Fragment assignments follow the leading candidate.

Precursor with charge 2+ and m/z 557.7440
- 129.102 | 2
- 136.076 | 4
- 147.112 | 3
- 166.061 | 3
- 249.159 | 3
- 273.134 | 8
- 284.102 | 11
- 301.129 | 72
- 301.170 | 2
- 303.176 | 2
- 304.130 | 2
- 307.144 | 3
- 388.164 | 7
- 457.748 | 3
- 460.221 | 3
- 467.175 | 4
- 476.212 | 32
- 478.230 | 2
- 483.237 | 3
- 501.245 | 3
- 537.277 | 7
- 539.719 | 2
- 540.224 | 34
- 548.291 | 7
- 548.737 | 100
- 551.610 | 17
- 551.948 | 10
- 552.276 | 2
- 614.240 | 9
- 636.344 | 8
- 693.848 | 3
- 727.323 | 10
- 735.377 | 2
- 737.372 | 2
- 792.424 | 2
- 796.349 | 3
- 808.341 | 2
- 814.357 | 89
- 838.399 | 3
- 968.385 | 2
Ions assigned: 147.112 y1, 307.144 y2, 467.175 y3, 614.240 y4, 727.323 y5, 814.357 y6, 476.212 y7++, 301.129 b2, 388.164 b3, 501.245 b4, 808.341 b6, 968.385 b7, 129.102 y1-H2O, 796.349 y6-H2O, 483.237 b4-H2O, 273.134 a2, 548.737 precursor-H2O++, 136.076 imm Y
Candidate: YHSIFC[Carbamidomethyl]C[Carbamidomethyl]K [99%]
Modifications: carbamidomethylation on C6 and carbamidomethylation on C7
Elemental formula: C49H71N13O13S2
Mass error: -0.1 ppm
Matched intensity: 73%
Bond coverage: 7 of 7
Measured neutral mass: 1113.473 Da
Residues whose order the peaks leave open: none

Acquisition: Sample conditions: run type: standard. Note that fragmentation was by HCD. Sample: chemically synthesised peptides.